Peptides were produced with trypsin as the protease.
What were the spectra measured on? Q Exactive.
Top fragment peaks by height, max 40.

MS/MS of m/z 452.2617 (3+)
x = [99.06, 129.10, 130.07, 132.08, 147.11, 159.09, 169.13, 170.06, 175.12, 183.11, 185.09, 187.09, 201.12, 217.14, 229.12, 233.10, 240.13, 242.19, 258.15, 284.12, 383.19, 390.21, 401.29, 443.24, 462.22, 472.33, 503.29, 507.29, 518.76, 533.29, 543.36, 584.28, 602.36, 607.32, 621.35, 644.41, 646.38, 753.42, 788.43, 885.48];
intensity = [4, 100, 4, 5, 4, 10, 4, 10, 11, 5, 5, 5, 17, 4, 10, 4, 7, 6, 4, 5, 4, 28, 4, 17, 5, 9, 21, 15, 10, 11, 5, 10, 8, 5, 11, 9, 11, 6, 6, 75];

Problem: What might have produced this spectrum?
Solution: {"IDLKPGEVISQR": "high"}

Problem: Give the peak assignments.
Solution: 175.12: y1; 201.12: a2; 229.12: b2; 242.19: internal LK; 284.12: internal PGE; 383.19: internal PGEV; 390.21: y3; 443.24: y8++; 503.29: y4; 507.29: y9++; 602.36: y5; 621.35: y11++; 753.42: b7; 788.43: y7; 885.48: y8

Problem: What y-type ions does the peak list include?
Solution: y1, y3, y4, y5, y7, y8, y9 and y11.